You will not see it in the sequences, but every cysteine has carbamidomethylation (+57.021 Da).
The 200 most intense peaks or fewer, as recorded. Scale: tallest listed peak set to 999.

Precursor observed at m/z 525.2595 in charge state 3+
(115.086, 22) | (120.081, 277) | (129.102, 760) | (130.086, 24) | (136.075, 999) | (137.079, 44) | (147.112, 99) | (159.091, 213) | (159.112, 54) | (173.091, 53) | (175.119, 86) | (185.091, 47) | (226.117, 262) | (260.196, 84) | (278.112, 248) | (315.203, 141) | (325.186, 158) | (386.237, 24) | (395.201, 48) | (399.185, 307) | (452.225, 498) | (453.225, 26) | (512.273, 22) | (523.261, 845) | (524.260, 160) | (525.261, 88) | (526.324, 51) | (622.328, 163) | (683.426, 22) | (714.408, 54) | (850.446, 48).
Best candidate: GGYYPSVDLVAGYGR (0.99)
Mods: none
Formula: C72H104N18O22
Theoretical neutral mass: 1572.7573 Da
Bond coverage: 7 of 14
Taxon: Pseudomonas putida
Order taken from the database: G1-Y3, Y4-V7, D8-L9, Y13-G14
Peak identities: 175.12 is y1, 395.20 is y3, 452.23 is y4, 523.26 is y5, 622.33 is y6, 850.45 is y8, 278.11 is b3, 525.26 is precursor+++, 185.09 is PS internal, 399.19 is PSVD internal, 512.27 is PSVDL internal, 136.08 is imm. Y, 137.08 is imm. Y isotope, 453.23 is y4 isotope, 524.26 is y5 isotope

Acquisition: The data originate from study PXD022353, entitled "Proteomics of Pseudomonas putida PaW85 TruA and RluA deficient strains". The sample was obtained from Pseudomonas putida KT2440. Sample conditions: strain: PaW85 (KT2440 isogenic); material: whole cells; genotype: rluA deletion; medium: M9 glucose + casamino acids; time: mid-log phase. Protein digestion was performed with trypsin. For these measurements the instrument was LTQ Orbitrap XL.